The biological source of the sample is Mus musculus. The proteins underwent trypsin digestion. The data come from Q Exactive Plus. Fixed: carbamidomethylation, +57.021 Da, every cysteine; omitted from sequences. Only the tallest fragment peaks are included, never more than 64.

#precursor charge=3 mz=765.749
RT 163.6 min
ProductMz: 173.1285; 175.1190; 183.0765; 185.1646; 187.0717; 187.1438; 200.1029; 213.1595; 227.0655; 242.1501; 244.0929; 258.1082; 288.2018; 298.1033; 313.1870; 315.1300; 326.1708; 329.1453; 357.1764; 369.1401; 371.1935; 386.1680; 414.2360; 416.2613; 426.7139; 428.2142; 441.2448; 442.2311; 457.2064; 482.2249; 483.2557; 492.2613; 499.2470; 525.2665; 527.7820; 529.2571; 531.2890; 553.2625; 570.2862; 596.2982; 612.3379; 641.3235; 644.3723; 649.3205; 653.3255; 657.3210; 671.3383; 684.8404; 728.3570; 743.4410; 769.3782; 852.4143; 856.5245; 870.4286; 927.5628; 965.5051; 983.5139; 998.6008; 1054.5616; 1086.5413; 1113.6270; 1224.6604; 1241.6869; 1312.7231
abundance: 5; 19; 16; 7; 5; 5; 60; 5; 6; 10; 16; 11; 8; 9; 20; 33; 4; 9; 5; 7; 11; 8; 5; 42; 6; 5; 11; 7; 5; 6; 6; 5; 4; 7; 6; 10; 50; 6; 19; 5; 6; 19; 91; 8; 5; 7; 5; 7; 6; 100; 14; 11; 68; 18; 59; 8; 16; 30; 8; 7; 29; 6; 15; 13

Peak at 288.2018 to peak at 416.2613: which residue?
Gap 128.0595: glutamine (Q), residue mass 128.0586.

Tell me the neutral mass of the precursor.
With 1.00728 as the proton mass, (m/z − 1.00728) × 3 = 2294.225 Da.

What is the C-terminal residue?
Arginine (R)

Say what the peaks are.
{"175.1190": "y1", "288.2018": "y2", "416.2613": "y3", "531.2890": "y4", "644.3723": "y5", "743.4410": "y6", "856.5245": "y7", "927.5628": "y8", "998.6008": "y9", "1113.6270": "y10", "1241.6869": "y11", "1312.7231": "y12", "200.1029": "b2", "313.1870": "b3", "441.2448": "b4", "570.2862": "b5", "641.3235": "b6", "769.3782": "b7", "870.4286": "b8", "983.5139": "b9", "1054.5616": "b10", "1224.6604": "y11-NH3", "612.3379": "y11-H2O^2+", "183.0765": "b2-NH3", "553.2625": "b5-NH3", "852.4143": "b8-H2O", "965.5051": "b9-H2O", "185.1646": "internal-LV-CO", "187.0717": "internal-DA", "213.1595": "internal-LV", "242.1501": "internal-QL", "244.0929": "internal-QD", "258.1082": "internal-QE", "315.1300": "internal-AQD", "329.1453": "internal-QEA", "357.1764": "internal-LDQ", "371.1935": "internal-LQE", "386.1680": "internal-AQDA", "414.2360": "internal-AQTL", "428.2142": "internal-LAQD", "442.2311": "internal-LQEA", "457.2064": "internal-QEAQ", "499.2470": "internal-QLQE"}

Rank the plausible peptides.
AQLQEAQTLAQDAALVLDQLR (very high, 99%)

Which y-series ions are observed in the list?
y1, y2, y3, y4, y5, y6, y7, y8, y9, y10, y11 and y12.

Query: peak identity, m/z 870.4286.
The identity of the m/z 870.4286 peak is b8: the first 8 residues (AQLQEAQT), charge 1+.

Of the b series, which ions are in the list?
b2, b3, b4, b5, b6, b7, b8, b9 and b10.